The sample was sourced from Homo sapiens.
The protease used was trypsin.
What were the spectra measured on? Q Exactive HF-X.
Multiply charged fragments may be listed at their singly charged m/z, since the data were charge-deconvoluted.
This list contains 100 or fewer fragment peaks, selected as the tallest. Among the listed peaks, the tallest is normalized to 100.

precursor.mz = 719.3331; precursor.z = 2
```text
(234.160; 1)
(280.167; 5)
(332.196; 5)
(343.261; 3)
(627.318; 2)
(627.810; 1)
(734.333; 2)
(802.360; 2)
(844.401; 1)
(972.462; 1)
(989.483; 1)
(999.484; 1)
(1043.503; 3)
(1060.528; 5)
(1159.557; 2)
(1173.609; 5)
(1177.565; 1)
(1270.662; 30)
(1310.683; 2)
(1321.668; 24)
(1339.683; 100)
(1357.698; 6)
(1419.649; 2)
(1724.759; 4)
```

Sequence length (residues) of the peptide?
11 residues long.

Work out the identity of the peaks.
343.26 y2, 989.48 y7, 1060.53 y8, 1173.61 y9, 1270.66 y10, 844.40 y6-NH3, 972.46 y7-NH3, 1043.50 y8-NH3, 627.32 y10-NH3++, 280.17 b3-H3PO4, 1159.56 b10-H3PO4

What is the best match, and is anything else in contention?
{"S[Phospho]PLAQMEEER[Label:13C(6)]R[Label:13C(6)]": "99%"}

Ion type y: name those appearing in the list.
y2, y7, y8, y9 and y10.